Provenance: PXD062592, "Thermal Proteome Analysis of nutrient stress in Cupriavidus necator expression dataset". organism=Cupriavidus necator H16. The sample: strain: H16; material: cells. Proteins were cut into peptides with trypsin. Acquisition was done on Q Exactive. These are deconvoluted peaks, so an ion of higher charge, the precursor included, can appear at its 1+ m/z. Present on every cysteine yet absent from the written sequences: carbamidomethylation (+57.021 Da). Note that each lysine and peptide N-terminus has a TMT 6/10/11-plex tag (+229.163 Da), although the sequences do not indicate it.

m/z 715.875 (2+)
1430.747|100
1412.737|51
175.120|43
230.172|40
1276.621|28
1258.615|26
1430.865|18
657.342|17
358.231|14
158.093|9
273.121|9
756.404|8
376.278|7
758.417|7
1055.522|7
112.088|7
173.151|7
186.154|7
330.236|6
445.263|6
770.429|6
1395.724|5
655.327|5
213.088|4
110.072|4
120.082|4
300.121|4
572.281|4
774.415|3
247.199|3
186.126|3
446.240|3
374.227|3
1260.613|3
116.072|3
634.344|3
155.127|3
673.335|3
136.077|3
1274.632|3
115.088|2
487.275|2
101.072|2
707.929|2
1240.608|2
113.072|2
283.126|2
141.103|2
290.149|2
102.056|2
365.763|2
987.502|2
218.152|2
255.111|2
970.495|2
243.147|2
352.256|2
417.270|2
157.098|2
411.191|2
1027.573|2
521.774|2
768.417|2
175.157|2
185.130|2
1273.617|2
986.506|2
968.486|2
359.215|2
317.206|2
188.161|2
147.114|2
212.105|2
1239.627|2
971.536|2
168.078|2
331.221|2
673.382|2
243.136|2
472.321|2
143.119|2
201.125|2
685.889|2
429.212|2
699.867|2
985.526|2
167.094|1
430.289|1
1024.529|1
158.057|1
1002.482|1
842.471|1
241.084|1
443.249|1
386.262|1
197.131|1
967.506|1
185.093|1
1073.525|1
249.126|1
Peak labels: none made
Rank 1: none found
Precursor neutral mass: 1429.735 Da